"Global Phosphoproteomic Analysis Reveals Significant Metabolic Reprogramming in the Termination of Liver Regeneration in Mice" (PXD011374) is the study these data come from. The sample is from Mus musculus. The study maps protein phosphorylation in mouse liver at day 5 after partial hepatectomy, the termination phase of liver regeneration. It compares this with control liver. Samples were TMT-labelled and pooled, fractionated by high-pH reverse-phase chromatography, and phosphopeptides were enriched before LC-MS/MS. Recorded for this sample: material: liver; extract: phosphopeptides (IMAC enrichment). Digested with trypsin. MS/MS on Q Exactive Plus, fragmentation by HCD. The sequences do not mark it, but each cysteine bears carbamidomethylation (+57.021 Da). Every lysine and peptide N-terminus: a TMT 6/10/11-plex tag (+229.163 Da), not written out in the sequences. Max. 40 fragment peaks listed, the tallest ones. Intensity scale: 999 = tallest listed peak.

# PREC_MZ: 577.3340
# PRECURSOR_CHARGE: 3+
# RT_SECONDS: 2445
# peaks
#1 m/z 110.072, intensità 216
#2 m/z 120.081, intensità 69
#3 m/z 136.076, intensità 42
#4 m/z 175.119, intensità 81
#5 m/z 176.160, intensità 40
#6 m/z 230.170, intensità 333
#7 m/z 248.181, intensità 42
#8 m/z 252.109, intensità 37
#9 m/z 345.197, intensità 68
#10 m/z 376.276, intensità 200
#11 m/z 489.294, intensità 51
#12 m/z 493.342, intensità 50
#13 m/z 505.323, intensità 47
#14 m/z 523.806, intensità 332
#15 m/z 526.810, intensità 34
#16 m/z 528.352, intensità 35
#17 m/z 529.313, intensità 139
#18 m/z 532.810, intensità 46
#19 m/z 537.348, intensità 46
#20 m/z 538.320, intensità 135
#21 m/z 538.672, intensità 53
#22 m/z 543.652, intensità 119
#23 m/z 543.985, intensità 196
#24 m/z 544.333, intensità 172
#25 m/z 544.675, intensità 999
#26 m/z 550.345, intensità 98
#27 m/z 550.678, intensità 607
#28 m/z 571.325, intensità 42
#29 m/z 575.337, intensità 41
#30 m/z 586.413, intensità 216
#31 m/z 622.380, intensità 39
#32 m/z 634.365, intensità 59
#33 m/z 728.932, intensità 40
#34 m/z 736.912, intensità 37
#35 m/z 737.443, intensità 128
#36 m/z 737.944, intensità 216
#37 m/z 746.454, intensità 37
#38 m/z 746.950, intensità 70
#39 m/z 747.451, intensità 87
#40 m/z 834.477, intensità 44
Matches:
1) DFQKS[+79.9663]PIK | confident
Bonds covered: 4 of 7
Protein match: BRCA1-A complex subunit RAP80 (Uimc1, Q5U5Q9)
Position in protein: 375-382
Residues whose order the peaks leave open: F2-K4, P6-I7
Labelled peaks: y_1 = 376.276, y_3 = 586.413, b_1 = 345.197, b_4^2 = 489.294, b_5-H3PO4^2 = 523.806, p-H3PO4^3 = 544.675, p-H2O^3 = 571.325, immonium F = 120.081, intact tag = 230.170